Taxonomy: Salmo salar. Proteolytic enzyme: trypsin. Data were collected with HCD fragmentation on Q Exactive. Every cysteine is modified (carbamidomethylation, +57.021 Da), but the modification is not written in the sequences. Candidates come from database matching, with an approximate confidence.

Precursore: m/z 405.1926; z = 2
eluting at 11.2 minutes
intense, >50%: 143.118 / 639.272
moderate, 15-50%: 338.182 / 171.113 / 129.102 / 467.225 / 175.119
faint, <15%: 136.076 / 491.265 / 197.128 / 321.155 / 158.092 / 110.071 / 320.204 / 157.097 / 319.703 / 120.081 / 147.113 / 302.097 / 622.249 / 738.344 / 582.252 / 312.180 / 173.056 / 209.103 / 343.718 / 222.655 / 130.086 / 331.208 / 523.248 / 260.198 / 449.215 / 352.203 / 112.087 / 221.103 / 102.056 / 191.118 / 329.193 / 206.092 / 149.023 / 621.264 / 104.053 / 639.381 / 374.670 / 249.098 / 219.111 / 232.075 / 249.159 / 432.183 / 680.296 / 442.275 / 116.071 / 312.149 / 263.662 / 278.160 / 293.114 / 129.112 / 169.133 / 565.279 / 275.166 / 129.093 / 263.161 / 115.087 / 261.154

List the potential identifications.
AVGDEYR
Probability correct: 0.99

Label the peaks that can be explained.
102.056 → Imm-E
112.087 → Imm-R-NH3
129.102 → internal VG-CO
136.076 → Imm-Y
143.118 → a2
157.097 → internal VG
158.092 → y1-NH3
171.113 → b2
173.056 → internal GD
175.119 → y1
293.114 → internal EY
302.097 → internal GDE
321.155 → y2-NH3
338.182 → y2
449.215 → y3-H2O
467.225 → y3
582.252 → y4
621.264 → y5-H2O
622.249 → y5-NH3
639.272 → y5
738.344 → y6

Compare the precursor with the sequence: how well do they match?
m/z calculated: 405.1930. Resulting error: -1.1 ppm.

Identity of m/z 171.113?
At m/z 171.113 the ion is b2, which denotes the first 2 residues (AV), charge 1+.